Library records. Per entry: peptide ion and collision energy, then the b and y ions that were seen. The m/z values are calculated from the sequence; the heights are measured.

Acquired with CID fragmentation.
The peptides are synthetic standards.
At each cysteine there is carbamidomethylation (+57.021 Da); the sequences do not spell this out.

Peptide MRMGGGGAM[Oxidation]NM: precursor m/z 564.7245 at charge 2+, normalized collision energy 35
997.401 ... 5.6 y10
979.391 ... 9.3 b10
865.348 ... 66.7 b9
841.300 ... 29.6 y9
718.312 ... 29.6 b8
710.260 ... 11.1 y8
653.238 ... 7.4 y7
647.275 ... 11.1 b7
596.217 ... 5.6 y6
590.254 ... 9.3 b6
539.195 ... 9.3 y5
533.232 ... 72.2 b5
499.204 ... 16.7 y10^2+
490.199 ... 100.0 b10^2+
482.174 ... 42.6 y4
476.211 ... 22.2 b4
433.177 ... 22.2 b9^2+
419.189 ... 14.8 b3
411.137 ... 18.5 y3
295.631 ... 1.9 b6^2+
288.149 ... 22.2 b2
267.120 ... 5.6 b5^2+
264.101 ... 22.2 y2

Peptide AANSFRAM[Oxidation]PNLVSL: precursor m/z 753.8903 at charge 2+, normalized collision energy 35
1288.647 ... 9.0 b12
1250.656 ... 1.0 y11
1189.578 ... 13.0 b11
1163.624 ... 1.0 y10
1076.494 ... 4.0 b10
1016.556 ... 3.0 y9
865.398 ... 57.0 b8
860.455 ... 2.0 y8
789.417 ... 4.0 y7
718.363 ... 9.0 b7
688.343 ... 50.0 b13^2+
682.853 ... 4.0 y12^2+
647.326 ... 8.0 b6
644.827 ... 100.0 b12^2+
642.382 ... 37.0 y6
625.832 ... 1.0 y11^2+
595.293 ... 39.0 b11^2+
582.316 ... 2.0 y10^2+
545.329 ... 2.0 y5
538.751 ... 4.0 b10^2+
318.202 ... 3.0 y3
219.134 ... 1.0 y2

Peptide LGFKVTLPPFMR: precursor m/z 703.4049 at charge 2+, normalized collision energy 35
1231.691 ... 2.0 b11
1088.629 ... 2.0 y9
960.534 ... 44.0 y8
861.465 ... 71.0 y7
760.417 ... 35.0 y6
759.476 ... 49.0 b7
647.333 ... 100.0 y5
646.392 ... 13.0 b6
618.352 ... 17.0 y10^2+
616.349 ... 1.0 b11^2+
550.281 ... 4.0 y4
545.345 ... 34.0 b5
480.770 ... 1.0 y8^2+
446.276 ... 14.0 b4
318.181 ... 3.0 b3

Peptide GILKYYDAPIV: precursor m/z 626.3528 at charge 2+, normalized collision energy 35
1134.619 ... 8.0 b10
1081.593 ... 3.0 y9
1021.535 ... 2.0 b9
968.509 ... 4.0 y8
924.483 ... 70.0 b8
853.445 ... 13.0 b7
840.414 ... 6.0 y7
738.419 ... 13.0 b6
677.350 ... 3.0 y6
575.355 ... 3.0 b5
567.813 ... 68.0 b10^2+
541.300 ... 3.0 y9^2+
514.287 ... 6.0 y5
511.271 ... 100.0 b9^2+
462.745 ... 4.0 b8^2+
412.292 ... 4.0 b4
399.260 ... 7.0 y4
328.223 ... 29.0 y3
284.197 ... 2.0 b3

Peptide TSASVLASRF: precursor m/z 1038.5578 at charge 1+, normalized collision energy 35
937.510 ... 11.0 y9
873.479 ... 100.0 b9
850.478 ... 10.0 y8
779.441 ... 9.0 y7
717.378 ... 4.0 b8
692.409 ... 9.0 y6
630.346 ... 6.0 b7
593.341 ... 9.0 y5
559.309 ... 6.0 b6
480.257 ... 8.0 y4
446.225 ... 6.0 b5
409.219 ... 7.0 y3
347.156 ... 2.0 b4
322.187 ... 3.0 y2

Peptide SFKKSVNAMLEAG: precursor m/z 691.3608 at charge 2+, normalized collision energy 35
1235.645 ... 2.0 b11
1147.614 ... 3.0 y11
1106.603 ... 26.0 b10
1019.519 ... 13.0 y10
993.519 ... 27.0 b9
891.424 ... 4.0 y9
862.478 ... 21.0 b8
804.392 ... 6.0 y8
791.441 ... 11.0 b7
705.324 ... 3.0 y7
677.398 ... 16.0 b6
653.845 ... 71.0 b12^2+
647.845 ... 7.0 y12^2+
618.326 ... 100.0 b11^2+
591.281 ... 6.0 y6
578.330 ... 7.0 b5
574.311 ... 22.0 y11^2+
553.805 ... 15.0 b10^2+
520.244 ... 5.0 y5
510.263 ... 4.0 y10^2+
497.263 ... 7.0 b9^2+
491.298 ... 8.0 b4
431.743 ... 3.0 b8^2+
389.203 ... 6.0 y4
363.203 ... 2.0 b3
276.119 ... 4.0 y3
235.108 ... 3.0 b2

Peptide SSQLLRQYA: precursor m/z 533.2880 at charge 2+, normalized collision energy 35
489.772 ... 11.0 y8^2+
488.764 ... 100.0 b8^2+
446.256 ... 13.0 y7^2+
416.214 ... 11.0 b4
407.233 ... 5.0 b7^2+
382.227 ... 2.0 y6^2+
381.177 ... 6.0 y3
303.130 ... 4.0 b3
253.118 ... 12.0 y2

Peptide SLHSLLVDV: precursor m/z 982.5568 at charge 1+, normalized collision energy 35
865.478 ... 66.0 b8
782.441 ... 12.0 y7
750.451 ... 100.0 b7
651.382 ... 53.0 b6
645.382 ... 1.0 y6
538.298 ... 15.0 b5
425.214 ... 4.0 b4
338.182 ... 3.0 b3

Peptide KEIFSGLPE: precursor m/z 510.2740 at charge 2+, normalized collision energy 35
891.446 ... 2.7 y8
775.435 ... 6.7 b7
762.403 ... 13.3 y7
662.351 ... 32.0 b6
649.319 ... 84.0 y6
605.329 ... 64.0 b5
518.297 ... 72.0 b4
502.251 ... 86.7 y5
436.747 ... 13.3 b8^2+
415.219 ... 65.3 y4
388.221 ... 4.0 b7^2+
371.229 ... 100.0 b3
358.197 ... 26.7 y3
259.652 ... 1.3 b4^2+
258.145 ... 13.3 b2
245.113 ... 9.3 y2